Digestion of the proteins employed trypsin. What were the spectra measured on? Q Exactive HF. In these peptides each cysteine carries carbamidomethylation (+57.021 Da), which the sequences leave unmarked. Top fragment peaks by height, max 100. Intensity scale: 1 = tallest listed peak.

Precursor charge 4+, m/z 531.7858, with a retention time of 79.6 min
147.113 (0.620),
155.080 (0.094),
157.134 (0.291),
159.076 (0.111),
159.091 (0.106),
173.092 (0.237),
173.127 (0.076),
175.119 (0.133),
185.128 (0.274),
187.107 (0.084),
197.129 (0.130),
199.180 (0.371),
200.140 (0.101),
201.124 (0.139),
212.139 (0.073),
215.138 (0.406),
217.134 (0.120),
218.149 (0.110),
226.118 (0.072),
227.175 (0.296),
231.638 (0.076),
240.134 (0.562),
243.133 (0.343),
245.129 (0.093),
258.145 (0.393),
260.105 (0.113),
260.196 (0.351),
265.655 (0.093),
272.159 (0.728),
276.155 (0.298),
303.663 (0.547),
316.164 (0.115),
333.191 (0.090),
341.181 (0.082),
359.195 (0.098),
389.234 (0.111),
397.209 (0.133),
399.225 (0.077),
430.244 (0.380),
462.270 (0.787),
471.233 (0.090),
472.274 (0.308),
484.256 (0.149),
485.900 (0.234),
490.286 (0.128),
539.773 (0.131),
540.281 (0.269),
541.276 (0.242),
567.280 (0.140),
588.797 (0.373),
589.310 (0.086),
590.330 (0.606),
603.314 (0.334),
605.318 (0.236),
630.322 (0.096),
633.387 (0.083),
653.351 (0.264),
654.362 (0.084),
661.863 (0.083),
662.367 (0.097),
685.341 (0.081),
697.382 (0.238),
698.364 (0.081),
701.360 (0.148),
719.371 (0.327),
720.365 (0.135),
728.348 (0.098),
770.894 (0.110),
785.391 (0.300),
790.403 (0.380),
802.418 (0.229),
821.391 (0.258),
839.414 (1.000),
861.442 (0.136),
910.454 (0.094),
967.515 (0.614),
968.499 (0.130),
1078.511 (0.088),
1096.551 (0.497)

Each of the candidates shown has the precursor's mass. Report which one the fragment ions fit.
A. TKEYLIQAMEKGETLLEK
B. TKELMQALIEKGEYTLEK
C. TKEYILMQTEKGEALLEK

B, that is, TKELMQALIEKGEYTLEK.

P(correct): 0.99
Annotated peaks: y7+ = 839.414, y1+ = 147.113, y8+ = 967.515, y9+ = 1096.551, y2-H2O+ = 258.145, b5+ = 603.314, b4+ = 472.274, b7-NH3+ = 785.391, y2+ = 276.155, y5+ = 653.351, y7-H2O+ = 821.391, y12++ = 697.382, y10++ = 605.318, b7+ = 802.418, y8++ = 484.256, y9-H2O++ = 539.773, y4+ = 490.286, y3+ = 389.234, b3+ = 359.195, y11++ 13C = 662.367, y15+++ = 589.310, y11++ = 661.863, b3-H2O+ = 341.181, b2-H2O+ = 212.139